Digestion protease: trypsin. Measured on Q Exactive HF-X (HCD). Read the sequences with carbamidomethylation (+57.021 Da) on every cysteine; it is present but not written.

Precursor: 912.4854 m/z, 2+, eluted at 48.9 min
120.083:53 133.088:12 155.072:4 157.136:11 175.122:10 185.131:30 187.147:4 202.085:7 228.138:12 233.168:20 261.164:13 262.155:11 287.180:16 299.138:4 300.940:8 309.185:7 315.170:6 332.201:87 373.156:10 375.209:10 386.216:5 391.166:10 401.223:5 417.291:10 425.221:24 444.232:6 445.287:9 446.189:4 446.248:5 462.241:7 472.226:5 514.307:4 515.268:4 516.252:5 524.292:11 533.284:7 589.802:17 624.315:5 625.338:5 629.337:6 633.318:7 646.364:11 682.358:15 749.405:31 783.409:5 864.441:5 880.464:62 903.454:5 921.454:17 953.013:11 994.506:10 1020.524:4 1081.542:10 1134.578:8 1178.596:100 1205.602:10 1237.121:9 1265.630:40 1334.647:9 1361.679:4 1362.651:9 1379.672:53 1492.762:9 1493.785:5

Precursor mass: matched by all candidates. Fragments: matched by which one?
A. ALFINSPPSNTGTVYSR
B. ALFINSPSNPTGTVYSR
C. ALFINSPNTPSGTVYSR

Option B, ALFINSPSNPTGTVYSR. Totals of matched b and y ions: 18 for A, 20 for B and 17 for C.

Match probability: 99%
Identified fragments:
120.083 F immonium
157.136 a2
175.122 y1
185.131 b2
202.085 internal NS
228.138 internal IN
233.168 internal LF-CO
261.164 internal LF
262.155 y2
299.138 internal NSP
315.170 internal INS
332.201 b3
375.209 internal FIN
417.291 a4
425.221 y3
445.287 b4
462.241 internal FINS
524.292 y4
589.802 y11 2+
624.315 y12-H2O 2+
625.338 y5
629.337 b6-NH3
633.318 y12 2+
646.364 b6
682.358 y6
783.409 y7
880.464 y8
994.506 y9
1081.542 y10
1178.596 y11
1265.630 y12
1362.651 y13-NH3
1379.672 y13
1492.762 y14